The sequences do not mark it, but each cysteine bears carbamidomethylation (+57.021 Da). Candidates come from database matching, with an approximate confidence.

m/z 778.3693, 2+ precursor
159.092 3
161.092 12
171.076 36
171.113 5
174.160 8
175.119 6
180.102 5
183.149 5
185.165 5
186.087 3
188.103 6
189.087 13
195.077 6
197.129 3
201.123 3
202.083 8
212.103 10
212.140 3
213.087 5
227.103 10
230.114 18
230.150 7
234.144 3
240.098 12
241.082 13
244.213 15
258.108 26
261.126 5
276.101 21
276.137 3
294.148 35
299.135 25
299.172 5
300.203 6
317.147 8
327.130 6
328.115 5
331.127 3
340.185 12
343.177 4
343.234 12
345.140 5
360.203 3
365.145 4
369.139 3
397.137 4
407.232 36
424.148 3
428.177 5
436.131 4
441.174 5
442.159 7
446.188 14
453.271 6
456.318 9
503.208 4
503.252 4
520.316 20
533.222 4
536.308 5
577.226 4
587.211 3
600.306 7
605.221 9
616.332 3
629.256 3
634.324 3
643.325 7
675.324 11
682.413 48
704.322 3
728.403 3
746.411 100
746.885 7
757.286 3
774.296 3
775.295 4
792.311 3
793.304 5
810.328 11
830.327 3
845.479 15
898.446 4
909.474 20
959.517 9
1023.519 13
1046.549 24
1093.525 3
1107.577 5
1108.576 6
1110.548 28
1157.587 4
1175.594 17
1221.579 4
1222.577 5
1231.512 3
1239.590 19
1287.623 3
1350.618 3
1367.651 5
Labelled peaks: y2 +M[+15.9949]K = 294.148, y3 +L = 407.232, y4 +I = 520.316, y6 +PE = 746.411, y7 +Y = 909.474, y8 +N = 1023.519, y9 +S = 1110.548, y10 +E = 1239.590, y11 +Q = 1367.651, b2 +ST = 189.087, b3 +Q = 317.147, b4 +E = 446.188, b5 +S = 533.222, b7 +NY = 810.328, y2-CH4SO = 230.150, y2-H2O = 276.137, y3-CH4SO = 343.234, y4-CH4SO = 456.318, y6-CH4SO = 682.413, y6-H2O = 728.403, y7-CH4SO = 845.479, y8-CH4SO = 959.517, y8-H2O^2 = 503.252, y9-CH4SO = 1046.549, y9-NH3 = 1093.525, y10-CH4SO = 1175.594, y10-H2O = 1221.579, y10-NH3 = 1222.577, y11-NH3 = 1350.618, y11-H2O^2 = 675.324, b2-H2O = 171.076, b3-H2O = 299.135, b4-H2O = 428.177, b6-H2O = 629.256, b7-H2O = 792.311, b7-NH3 = 793.304, a2 = 161.092, int(SN) = 202.083, int(TQ-H2O) = 212.103, int(PE) = 227.103, int(TQ) = 230.114, int(QE-H2O) = 240.098, int(QE) = 258.108, int(LM[+15.9949]) = 261.126, int(QES-H2O) = 327.130, int(ESN) = 331.127, int(PEI) = 340.185, int(QES) = 345.140, int(SNY) = 365.145, int(PEIL) = 453.271, int(PEILM[+15.9949]) = 600.306
Top hit: STQESNYPEILM[+15.9949]K (confidence 99%)
Modifications: oxidation on M12
Molecular formula: C66H106N16O25S
Theoretical neutral mass: 1554.7236 Da
Mass error: +0.3 ppm
Matched intensity: 74%
Cleavages seen: 9 of 12
Protein match: Vacuolar ATP synthase subunit E, putative (EHI_182560, C4LV37)
Protein positions: 103-115
Organism: Entamoeba histolytica
Observed mass: 1554.724 Da

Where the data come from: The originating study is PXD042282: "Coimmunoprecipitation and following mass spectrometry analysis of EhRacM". Sample organism: Entamoeba histolytica HM-1:IMSS. Sample details: strain: HM-1:IMSS; material: trophozoites; genotype: HA-EhRacM overexpression; treatment: DSP crosslinking; medium: BIS medium; extract: anti-HA co-immunoprecipitation eluate. The proteins were cleaved with trypsin. The instrument in this experiment was Orbitrap Fusion Lumos.